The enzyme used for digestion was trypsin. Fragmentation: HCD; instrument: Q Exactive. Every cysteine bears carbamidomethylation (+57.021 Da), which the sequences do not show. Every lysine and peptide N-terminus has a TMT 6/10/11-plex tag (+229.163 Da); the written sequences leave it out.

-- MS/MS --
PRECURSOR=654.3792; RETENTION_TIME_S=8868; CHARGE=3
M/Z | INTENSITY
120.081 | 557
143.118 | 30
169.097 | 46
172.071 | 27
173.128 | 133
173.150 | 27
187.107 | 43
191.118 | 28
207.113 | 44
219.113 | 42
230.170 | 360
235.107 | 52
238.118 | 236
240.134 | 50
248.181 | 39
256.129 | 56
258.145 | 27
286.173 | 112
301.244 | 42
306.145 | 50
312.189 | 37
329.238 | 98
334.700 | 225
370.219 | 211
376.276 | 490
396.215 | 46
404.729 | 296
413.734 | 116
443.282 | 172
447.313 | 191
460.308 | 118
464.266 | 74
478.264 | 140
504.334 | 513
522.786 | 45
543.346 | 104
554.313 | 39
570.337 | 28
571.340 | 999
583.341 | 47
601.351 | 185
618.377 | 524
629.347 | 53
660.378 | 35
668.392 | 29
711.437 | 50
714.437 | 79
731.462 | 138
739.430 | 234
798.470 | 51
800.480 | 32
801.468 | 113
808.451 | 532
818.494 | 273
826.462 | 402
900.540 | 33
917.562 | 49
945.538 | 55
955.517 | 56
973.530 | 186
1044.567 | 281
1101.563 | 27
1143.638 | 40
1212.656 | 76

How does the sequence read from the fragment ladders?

The precursor ion at m/z 654.3792 carries charge 3+, so its neutral mass is 1960.116 Da.

y series, C-terminal residue first, counted from water plus a proton (19.018):
y1 376.276: +357.258 = K(+229.16)
y2 447.313: +71.037 = A
y3 504.334: +57.021 = G
y4 618.377: +114.043 = N
y5 731.462: +113.085 = L/I
y6 818.494: +87.032 = S
y7 917.562: +99.068 = V
Between the last y ion and the whole peptide (MH+): 1043.56 = residues not identified by this step

Reading from the N-terminal end, the b series starts at a proton (1.007):
b1 329.238: +328.231 = V with the terminal +229.16
b2 443.282: +114.044 = N
b3 571.340: +128.058 = Q
b4 668.392: +97.052 = P
b5 739.430: +71.038 = A
b6 826.462: +87.032 = S
b7 973.530: +147.068 = F
b8 1044.567: +71.037 = A
b9 1143.638: +99.071 = V

VNQPASFAVSLNGAK matches; calculated mass 1960.115 Da. The steps do not tell L from I, so the letters chosen there are not shown by the ladders.

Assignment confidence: 0.99
Ion assignments:
imm(F): 120.081
internal PA: 169.097
internal NG: 172.071
internal VS: 187.107
internal FA-CO: 191.118
internal SF-CO: 207.113
internal FA: 219.113
tag ion: 230.170
internal SF: 235.107
internal PAS-H2O: 238.118
internal AVS-H2O: 240.134
internal PAS: 256.129
internal AVS: 258.145
a1: 301.244
internal ASF: 306.145
b1: 329.238
y1: 376.276
b2: 443.282
y2: 447.313
y12^3: 464.266
y3: 504.334
a3: 543.346
b3-NH3: 554.313
b3: 571.340
y4-NH3: 601.351
y4: 618.377
b4: 668.392
a5: 711.437
y5-NH3: 714.437
y5: 731.462
b5: 739.430
a6: 798.470
y6-H2O: 800.480
y6-NH3: 801.468
b6-H2O: 808.451
y6: 818.494
b6: 826.462
y7-NH3: 900.540
y7: 917.562
a7: 945.538
b7-H2O: 955.517
b7: 973.530
b8: 1044.567
b9: 1143.638
b10-H2O: 1212.656